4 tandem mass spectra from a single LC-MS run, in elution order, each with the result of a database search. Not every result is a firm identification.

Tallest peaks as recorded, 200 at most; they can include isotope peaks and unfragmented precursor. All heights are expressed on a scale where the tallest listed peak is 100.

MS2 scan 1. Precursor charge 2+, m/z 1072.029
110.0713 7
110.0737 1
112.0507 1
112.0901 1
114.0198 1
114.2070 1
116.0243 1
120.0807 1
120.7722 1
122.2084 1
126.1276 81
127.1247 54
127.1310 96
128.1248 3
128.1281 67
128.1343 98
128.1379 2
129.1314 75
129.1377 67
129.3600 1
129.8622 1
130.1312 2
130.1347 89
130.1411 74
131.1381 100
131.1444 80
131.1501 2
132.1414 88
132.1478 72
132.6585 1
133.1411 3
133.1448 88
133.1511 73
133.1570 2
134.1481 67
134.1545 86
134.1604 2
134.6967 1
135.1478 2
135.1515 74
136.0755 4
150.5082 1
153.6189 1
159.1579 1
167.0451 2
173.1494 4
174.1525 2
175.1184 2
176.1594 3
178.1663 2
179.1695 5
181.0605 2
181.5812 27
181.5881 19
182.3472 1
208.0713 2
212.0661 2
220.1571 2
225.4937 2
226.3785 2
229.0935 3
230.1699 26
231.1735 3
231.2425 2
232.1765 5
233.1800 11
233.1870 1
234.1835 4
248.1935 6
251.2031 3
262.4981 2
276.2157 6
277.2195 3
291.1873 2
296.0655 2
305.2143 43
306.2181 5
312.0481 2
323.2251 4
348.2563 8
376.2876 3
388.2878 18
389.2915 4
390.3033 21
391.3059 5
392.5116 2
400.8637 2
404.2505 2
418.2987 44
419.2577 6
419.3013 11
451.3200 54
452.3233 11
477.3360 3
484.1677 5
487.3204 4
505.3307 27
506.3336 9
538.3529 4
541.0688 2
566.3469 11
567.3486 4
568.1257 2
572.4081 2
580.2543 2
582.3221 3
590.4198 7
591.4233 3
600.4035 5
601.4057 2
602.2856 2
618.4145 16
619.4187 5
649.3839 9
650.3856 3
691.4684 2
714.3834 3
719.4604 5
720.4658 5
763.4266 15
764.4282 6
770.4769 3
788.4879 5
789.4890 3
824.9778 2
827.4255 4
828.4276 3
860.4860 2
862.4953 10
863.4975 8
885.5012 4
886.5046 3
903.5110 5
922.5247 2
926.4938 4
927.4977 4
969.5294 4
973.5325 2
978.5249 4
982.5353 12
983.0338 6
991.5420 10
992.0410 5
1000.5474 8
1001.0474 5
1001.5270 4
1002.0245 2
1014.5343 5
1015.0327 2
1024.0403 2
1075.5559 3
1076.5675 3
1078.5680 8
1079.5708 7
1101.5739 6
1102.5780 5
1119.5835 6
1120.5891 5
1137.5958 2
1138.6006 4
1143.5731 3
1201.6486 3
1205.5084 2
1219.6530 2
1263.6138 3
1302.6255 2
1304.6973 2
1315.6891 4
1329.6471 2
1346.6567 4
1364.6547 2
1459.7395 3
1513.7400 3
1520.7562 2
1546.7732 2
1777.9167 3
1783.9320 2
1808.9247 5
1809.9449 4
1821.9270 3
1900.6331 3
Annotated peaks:
reporter ion 126.1276
reporter ion 127.1247
reporter ion 127.1310
reporter ion 128.1248
reporter ion 128.1281
reporter ion 128.1343
reporter ion 128.1379
reporter ion 129.1314
reporter ion 129.1377
reporter ion 130.1312
reporter ion 130.1347
reporter ion 130.1411
reporter ion 131.1381
reporter ion 131.1444
reporter ion 131.1501
reporter ion 132.1414
reporter ion 132.1478
reporter ion 133.1411
reporter ion 133.1448
reporter ion 133.1511
reporter ion 133.1570
reporter ion 134.1481
reporter ion 134.1545
reporter ion 134.1604
reporter ion 135.1478
reporter ion 135.1515
intact tag 305.2143
intact tag M+1 306.2181
a1 390.3033
a1 M+1 391.3059
b1 418.2987
b1 M+1 419.3013
y1 451.3200
y1 M+1 452.3233
a2 477.3360
b2-H2O 487.3204
b2 505.3307
b2 M+1 506.3336
y2 566.3469
y2 M+1 567.3486
a3 590.4198
a3 M+1 591.4233
b3-H2O 600.4035
b3-H2O M+1 601.4057
b3 618.4145
b3 M+1 619.4187
y3-CH4SO 649.3839
y3-CH4SO M+1 650.3856
a4 691.4684
b4 719.4604
b4 M+1 720.4658
y4-CH4SO 763.4266
y4-CH4SO M+1 764.4282
b5-H3PO4 788.4879
b5-H3PO4 M+1 789.4890
y4 827.4255
y4 M+1 828.4276
y5-CH4SO 862.4953
y5-CH4SO M+1 863.4975
b6-H3PO4 903.5110
y5 926.4938
y5 M+1 927.4977
y7-CH4SO 1078.5680
y7-CH4SO M+1 1079.5708
b8-H3PO4 1119.5835
b8-H3PO4 M+1 1120.5891
Call: (+304.21)-LSLTS(+79.97)DTDVNM(+15.99)DK(+304.21)
How sure: fairly confident
Other possibilities: (+304.21)-LSLTSDT(+79.97)DVNM(+15.99)DK(+304.21) - doubtful
These differ only in where the modification sits.
Modified residues: a TMTpro tag on the N-terminus, phosphorylation on S5, oxidation on M11 and a TMTpro tag on K13
Share of listed intensity explained: 81%
Bond coverage: 8 of 12
Protein: Intron-binding protein aquarius, putative (PF3D7_1352700, Q8IDH3)
Protein positions: 813-825
Taxon: Plasmodium falciparum
Observed mass: 2142.043 Da

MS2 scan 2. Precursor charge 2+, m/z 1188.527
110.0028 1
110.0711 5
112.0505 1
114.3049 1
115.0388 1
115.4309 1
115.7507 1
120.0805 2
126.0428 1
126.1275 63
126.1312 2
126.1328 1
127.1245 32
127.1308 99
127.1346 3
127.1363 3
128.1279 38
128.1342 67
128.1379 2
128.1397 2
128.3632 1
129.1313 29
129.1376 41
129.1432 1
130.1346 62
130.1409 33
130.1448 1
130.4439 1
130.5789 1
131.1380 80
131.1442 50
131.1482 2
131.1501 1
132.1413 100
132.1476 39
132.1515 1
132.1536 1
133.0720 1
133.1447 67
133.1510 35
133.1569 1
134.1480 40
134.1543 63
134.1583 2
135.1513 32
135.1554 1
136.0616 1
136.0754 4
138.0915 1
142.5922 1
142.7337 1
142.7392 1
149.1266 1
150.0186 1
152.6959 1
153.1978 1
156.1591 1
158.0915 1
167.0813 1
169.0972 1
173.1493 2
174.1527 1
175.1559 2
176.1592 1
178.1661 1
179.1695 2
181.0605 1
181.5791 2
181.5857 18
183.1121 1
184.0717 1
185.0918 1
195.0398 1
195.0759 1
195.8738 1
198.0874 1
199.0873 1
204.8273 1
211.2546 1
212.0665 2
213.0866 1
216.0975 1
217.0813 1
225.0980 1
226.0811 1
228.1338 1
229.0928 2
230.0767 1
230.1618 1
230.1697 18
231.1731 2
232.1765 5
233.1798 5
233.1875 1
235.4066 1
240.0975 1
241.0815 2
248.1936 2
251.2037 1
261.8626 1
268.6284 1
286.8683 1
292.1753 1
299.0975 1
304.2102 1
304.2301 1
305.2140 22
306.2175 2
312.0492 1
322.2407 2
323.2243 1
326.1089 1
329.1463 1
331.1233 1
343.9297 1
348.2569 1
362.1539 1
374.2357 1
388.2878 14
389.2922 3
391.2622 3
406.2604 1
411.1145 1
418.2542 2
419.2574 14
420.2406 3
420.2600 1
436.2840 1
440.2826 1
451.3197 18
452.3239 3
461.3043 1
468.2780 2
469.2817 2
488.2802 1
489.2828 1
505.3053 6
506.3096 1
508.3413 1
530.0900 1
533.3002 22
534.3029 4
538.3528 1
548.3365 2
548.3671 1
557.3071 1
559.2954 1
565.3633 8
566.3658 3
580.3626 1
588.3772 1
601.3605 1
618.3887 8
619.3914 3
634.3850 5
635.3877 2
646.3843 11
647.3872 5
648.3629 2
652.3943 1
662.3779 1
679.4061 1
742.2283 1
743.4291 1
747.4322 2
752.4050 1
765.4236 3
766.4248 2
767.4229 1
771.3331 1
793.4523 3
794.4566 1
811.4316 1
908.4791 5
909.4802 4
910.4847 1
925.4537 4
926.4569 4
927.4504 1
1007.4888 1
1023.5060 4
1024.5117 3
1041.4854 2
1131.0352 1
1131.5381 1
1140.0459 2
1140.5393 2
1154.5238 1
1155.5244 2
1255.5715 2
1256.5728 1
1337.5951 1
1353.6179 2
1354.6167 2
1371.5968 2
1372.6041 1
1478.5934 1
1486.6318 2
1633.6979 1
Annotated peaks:
F immonium 120.0805
reporter ion 126.1275
reporter ion 126.1312
reporter ion 126.1328
reporter ion 127.1245
reporter ion 127.1308
reporter ion 127.1346
reporter ion 127.1363
reporter ion 128.1279
reporter ion 128.1342
reporter ion 128.1379
reporter ion 128.1397
reporter ion 129.1313
reporter ion 129.1376
reporter ion 129.1432
reporter ion 130.1346
reporter ion 130.1409
reporter ion 130.1448
reporter ion 131.1380
reporter ion 131.1442
reporter ion 131.1482
reporter ion 131.1501
reporter ion 132.1413
reporter ion 132.1476
reporter ion 132.1515
reporter ion 132.1536
reporter ion 133.1447
reporter ion 133.1510
reporter ion 133.1569
reporter ion 134.1480
reporter ion 134.1543
reporter ion 134.1583
reporter ion 135.1513
reporter ion 135.1554
internal TN-H2O 198.0874
internal TN 216.0975
internal DT 217.0813
internal NI 228.1338
internal ND 230.0767
intact tag 305.2140
intact tag M+1 306.2175
internal DTN 331.1233
a1 391.2622
b1 419.2574
b1 M+1 420.2600
y1 451.3197
y1 M+1 452.3239
a2 505.3053
a2 M+1 506.3096
b2 533.3002
b2 M+1 534.3029
y2-NH3 548.3365
y2 565.3633
y2 M+1 566.3658
a3 618.3887
a3 M+1 619.3914
y3-H3PO4 634.3850
y3-H3PO4 M+1 635.3877
b3 646.3843
b3 M+1 647.3872
y4-H3PO4 765.4236
y4-H3PO4 M+1 766.4248
y4-H3PO4 M+2 767.4229
b4 793.4523
b4 M+1 794.4566
b5 908.4791
b5 M+1 909.4802
b5 M+2 910.4847
y5-H3PO4 925.4537
y5-H3PO4 M+1 926.4569
b6 1023.5060
b6 M+1 1024.5117
y7-H3PO4 1154.5238
y7-H3PO4 M+1 1155.5244
y8-H3PO4 1255.5715
y8-H3PO4 M+1 1256.5728
b9 1353.6179
b9 M+1 1354.6167
Call: (+304.21)-NNIFDDTNDC(+57.02)MS(+79.97)NK(+304.21)
How sure: confident
Other possibilities: -
Modified residues: a TMTpro tag on the N-terminus, carbamidomethylation on C10, phosphorylation on S12 and a TMTpro tag on K14
Share of listed intensity explained: 86%
Bond coverage: 9 of 13
Protein: Double-strand break repair protein MRE11 (PF3D7_0107800, A0A143ZUM0)
Protein positions: 490-503
Taxon: Plasmodium falciparum
Observed mass: 2375.039 Da

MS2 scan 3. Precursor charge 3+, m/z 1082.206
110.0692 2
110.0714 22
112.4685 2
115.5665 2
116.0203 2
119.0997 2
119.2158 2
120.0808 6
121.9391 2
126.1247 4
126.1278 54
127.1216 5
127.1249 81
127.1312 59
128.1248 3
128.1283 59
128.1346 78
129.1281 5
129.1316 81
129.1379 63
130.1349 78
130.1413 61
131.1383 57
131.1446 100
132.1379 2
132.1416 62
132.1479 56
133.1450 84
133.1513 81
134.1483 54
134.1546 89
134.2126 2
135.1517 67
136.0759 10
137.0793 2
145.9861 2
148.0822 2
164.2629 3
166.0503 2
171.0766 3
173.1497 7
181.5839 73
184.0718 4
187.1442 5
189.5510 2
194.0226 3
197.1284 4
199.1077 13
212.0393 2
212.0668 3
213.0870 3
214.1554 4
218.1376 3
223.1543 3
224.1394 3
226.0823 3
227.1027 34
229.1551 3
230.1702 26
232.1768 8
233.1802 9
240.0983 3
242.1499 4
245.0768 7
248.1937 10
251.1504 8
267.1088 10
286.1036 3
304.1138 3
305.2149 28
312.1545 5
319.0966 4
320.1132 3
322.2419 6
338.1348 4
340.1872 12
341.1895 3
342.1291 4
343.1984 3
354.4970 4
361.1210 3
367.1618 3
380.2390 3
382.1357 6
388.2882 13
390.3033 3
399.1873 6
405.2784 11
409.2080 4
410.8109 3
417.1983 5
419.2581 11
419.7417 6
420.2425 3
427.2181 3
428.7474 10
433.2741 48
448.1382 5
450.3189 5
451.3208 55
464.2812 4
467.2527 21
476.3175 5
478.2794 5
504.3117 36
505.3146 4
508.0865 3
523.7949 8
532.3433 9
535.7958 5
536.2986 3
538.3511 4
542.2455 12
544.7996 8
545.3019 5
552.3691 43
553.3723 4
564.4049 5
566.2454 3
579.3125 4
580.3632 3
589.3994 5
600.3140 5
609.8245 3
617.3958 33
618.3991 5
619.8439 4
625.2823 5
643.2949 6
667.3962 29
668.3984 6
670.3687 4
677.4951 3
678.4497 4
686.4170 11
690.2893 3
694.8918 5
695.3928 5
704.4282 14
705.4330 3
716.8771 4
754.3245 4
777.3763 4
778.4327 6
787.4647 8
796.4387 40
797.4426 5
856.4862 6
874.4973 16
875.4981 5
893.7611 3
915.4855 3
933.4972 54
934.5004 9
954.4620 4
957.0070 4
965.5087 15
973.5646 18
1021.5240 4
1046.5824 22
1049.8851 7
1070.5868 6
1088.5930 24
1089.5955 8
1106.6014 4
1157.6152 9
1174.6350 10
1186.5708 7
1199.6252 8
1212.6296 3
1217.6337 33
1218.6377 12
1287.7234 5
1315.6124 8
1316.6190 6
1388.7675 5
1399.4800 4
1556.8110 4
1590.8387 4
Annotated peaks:
H immonium 110.0714
reporter ion 126.1247
reporter ion 126.1278
reporter ion 127.1216
reporter ion 127.1249
reporter ion 127.1312
reporter ion 128.1248
reporter ion 128.1283
reporter ion 128.1346
reporter ion 129.1281
reporter ion 129.1316
reporter ion 129.1379
reporter ion 130.1349
reporter ion 130.1413
reporter ion 131.1383
reporter ion 131.1446
reporter ion 132.1379
reporter ion 132.1416
reporter ion 132.1479
reporter ion 133.1450
reporter ion 133.1513
reporter ion 134.1483
reporter ion 134.1546
reporter ion 135.1517
internal EP-CO 199.1077
internal LQ-CO 214.1554
internal LH-CO 223.1543
internal EP 227.1027
internal LQ 242.1499
internal DE 245.0768
internal LH 251.1504
internal HE 267.1088
internal SDT-H2O 286.1036
internal SDT 304.1138
intact tag 305.2149
internal PEL 340.1872
internal PEL M+1 341.1895
internal DEP 342.1291
internal TLQ 343.1984
internal LST(+79.97) 382.1357
a1 405.2784
internal LSDT 417.1983
internal PELS 427.2181
b1 433.2741
y1 451.3208
y5^2 467.2527
a2 476.3175
b2 504.3117
b2 M+1 505.3146
y6^2 523.7949
internal PELSD 542.2455
y2 552.3691
y2 M+1 553.3723
y7-NH3^2 579.3125
a3 589.3994
b3 617.3958
b3 M+1 618.3991
internal PELSDT 643.2949
y3 667.3962
y3 M+1 668.3984
b4-H2O 686.4170
y9^2 694.8918
y9^2 M+1 695.3928
b4 704.4282
b4 M+1 705.4330
y4-H2O 778.4327
b5-H3PO4 787.4647
y4 796.4387
y4 M+1 797.4426
b6-H3PO4 874.4973
b6-H3PO4 M+1 875.4981
y5-H2O 915.4855
y5 933.4972
y5 M+1 934.5004
b6-H2O 954.4620
y14^2 965.5087
b7-H3PO4 973.5646
y15-NH3^2 1021.5240
y6 1046.5824
b8-H3PO4 1088.5930
b8-H3PO4 M+1 1089.5955
y7-NH3 1157.6152
y7 1174.6350
b8 1186.5708
b9-H3PO4 1217.6337
b9-H3PO4 M+1 1218.6377
y8 1287.7234
b9 1315.6124
b9 M+1 1316.6190
y9 1388.7675
b12-H3PO4 1556.8110
y11 1590.8387
Call: (+304.21)-QALST(+79.97)SVDEPELSDTLQLHEDTK(+304.21)
How sure: tentative
Other possibilities: (+304.21)-QALSTS(+79.97)VDEPELSDTLQLHEDTK(+304.21) - tentative; (+304.21)-QALS(+79.97)TSVDEPELSDTLQLHEDTK(+304.21) - doubtful
These differ only in where the modification sits.
Protein: Erythrocyte binding antigen-175 (PF3D7_0731500, Q8IBE8)
Protein positions: 870-892
Taxon: Plasmodium falciparum
Observed mass: 3243.596 Da

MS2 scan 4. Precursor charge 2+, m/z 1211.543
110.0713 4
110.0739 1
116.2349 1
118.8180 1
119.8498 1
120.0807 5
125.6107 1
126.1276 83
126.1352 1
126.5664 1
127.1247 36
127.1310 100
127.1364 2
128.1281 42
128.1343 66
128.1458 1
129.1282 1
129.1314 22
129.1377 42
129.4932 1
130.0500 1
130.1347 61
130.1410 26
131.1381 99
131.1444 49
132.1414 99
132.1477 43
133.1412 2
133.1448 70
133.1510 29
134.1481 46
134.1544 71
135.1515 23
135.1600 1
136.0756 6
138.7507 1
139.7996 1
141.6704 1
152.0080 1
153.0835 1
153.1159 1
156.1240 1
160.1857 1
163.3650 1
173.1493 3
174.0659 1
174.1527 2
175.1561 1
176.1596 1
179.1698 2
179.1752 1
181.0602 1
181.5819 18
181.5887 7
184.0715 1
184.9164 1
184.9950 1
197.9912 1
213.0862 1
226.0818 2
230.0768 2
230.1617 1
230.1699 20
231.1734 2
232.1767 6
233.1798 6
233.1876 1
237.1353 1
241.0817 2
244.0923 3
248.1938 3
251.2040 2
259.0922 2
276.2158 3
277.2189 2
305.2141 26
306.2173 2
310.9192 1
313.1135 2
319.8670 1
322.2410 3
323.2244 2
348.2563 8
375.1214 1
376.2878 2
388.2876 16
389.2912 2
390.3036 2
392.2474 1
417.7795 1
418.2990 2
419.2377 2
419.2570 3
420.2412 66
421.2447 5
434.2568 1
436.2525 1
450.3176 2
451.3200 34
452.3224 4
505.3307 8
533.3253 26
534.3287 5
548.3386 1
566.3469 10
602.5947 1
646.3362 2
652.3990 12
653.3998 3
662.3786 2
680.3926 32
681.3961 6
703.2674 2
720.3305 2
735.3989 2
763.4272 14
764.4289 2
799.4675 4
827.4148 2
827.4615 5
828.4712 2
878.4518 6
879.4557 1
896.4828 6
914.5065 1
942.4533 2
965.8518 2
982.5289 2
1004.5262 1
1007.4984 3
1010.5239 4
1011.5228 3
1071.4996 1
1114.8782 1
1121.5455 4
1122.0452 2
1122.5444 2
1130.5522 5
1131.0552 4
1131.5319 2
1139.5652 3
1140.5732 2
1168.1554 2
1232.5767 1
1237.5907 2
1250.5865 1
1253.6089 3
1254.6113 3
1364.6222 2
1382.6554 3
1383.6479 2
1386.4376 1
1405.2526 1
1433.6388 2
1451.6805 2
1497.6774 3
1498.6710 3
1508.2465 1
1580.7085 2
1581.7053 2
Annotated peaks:
F immonium 120.0807
reporter ion 126.1276
reporter ion 126.1352
reporter ion 127.1247
reporter ion 127.1310
reporter ion 127.1364
reporter ion 128.1281
reporter ion 128.1343
reporter ion 129.1282
reporter ion 129.1314
reporter ion 129.1377
reporter ion 130.1347
reporter ion 130.1410
reporter ion 131.1381
reporter ion 131.1444
reporter ion 132.1414
reporter ion 132.1477
reporter ion 133.1412
reporter ion 133.1448
reporter ion 133.1510
reporter ion 134.1481
reporter ion 134.1544
reporter ion 135.1515
reporter ion 135.1600
internal NE-H2O 226.0818
internal ND 230.0768
internal NE 244.0923
intact tag 305.2141
intact tag M+1 306.2173
a1 392.2474
b1 420.2412
b1 M+1 421.2447
y1 451.3200
y1 M+1 452.3224
a2 505.3307
b2 533.3253
b2 M+1 534.3287
y2-H2O 548.3386
y2 566.3469
a3 652.3990
a3 M+1 653.3998
b3-H2O 662.3786
b3 680.3926
b3 M+1 681.3961
y4-CH4SO 763.4272
y4-CH4SO M+1 764.4289
a4 799.4675
b4 827.4615
b4 M+1 828.4712
y5-CH4SO 878.4518
y5-CH4SO M+1 879.4557
b5-H3PO4 896.4828
y5 942.4533
y6-CH4SO 1007.4984
b6-H3PO4 1010.5239
b6-H3PO4 M+1 1011.5228
y6 1071.4996
y7-CH4SO 1121.5455
y7-CH4SO M+1 1122.5444
b7-H3PO4 1139.5652
b7-H3PO4 M+1 1140.5732
y8-CH4SO 1250.5865
b8-H3PO4 1253.6089
b8-H3PO4 M+1 1254.6113
y9-CH4SO 1364.6222
b9-H3PO4 1382.6554
b9-H3PO4 M+1 1383.6479
b10-H3PO4 1497.6774
b10-H3PO4 M+1 1498.6710
Call: (+304.21)-DLFFS(+79.97)NENEDM(+15.99)NDK(+304.21)
How sure: confident
Other possibilities: -
Modified residues: a TMTpro tag on the N-terminus, phosphorylation on S5, oxidation on M11 and a TMTpro tag on K14
Share of listed intensity explained: 86%
Bond coverage: 8 of 13
Protein: Uncharacterized protein (PF3D7_1419400, Q8ILQ6)
Protein positions: 293-306
Taxon: Plasmodium falciparum
Observed mass: 2421.071 Da

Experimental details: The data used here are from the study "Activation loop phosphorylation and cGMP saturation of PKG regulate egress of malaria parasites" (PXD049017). The sample was obtained from Plasmodium falciparum 3D7. The sample: strain: 3D7; material: schizonts; treatment: compound 2 for 2 h then washout for 15 min; extract: phosphopeptides (SMOAC TiO2 and Fe-NTA), high pH reversed-phase fraction; tmt mix: PKG-GFP control, pkg T695A and pkg T695E lines (rapamycin treated), 3 biological x 2 technical replicates; fraction: 4. The digest was prepared with trypsin. Precursors were fragmented using HCD; instrument: Orbitrap Eclipse.